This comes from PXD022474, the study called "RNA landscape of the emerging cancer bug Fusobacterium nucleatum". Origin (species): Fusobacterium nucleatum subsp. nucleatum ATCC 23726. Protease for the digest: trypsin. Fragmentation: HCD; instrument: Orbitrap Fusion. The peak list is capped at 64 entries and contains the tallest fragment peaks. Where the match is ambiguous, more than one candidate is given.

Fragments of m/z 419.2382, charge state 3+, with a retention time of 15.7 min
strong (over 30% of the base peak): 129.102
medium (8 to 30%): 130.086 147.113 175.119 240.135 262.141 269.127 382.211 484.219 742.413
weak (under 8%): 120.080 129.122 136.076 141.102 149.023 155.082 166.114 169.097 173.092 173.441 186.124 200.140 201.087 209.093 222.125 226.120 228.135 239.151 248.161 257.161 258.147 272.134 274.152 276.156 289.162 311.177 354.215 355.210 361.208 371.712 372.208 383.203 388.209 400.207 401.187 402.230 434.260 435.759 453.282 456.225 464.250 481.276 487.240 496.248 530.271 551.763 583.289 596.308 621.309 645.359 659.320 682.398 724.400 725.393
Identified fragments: 129.102 [y1-H2O], 742.413 [y7], 147.113 [y1], 240.135 [b3-NH3], 382.211 [int. PGNI], 262.141 [y2], 130.086 [y1-NH3], 269.127 [int. PGN], 361.208 [y3], 186.124 [b2], 596.308 [int. PGNIVD], 169.097 [b2-NH3], 645.359 [y6], 481.276 [int. PGNIV], 383.203 [b8-NH3++], 120.080 [b3-H2O++], 371.712 [y7++], 724.400 [y7-H2O], 435.759 [y8++], 257.161 [b3], 725.393 [y7-NH3], 239.151 [b3-H2O]
Match: GKAEKPGNIVDK
Probability: 0.99
Other candidates: none
PTMs: none; Precursor error: -0.3 ppm; Matched intensity: 63%; Protein's organism: Fusobacterium nucleatum; Neutral mass: 1254.693 Da; Order not fixed by the main ion series: G1-K2, G7-I9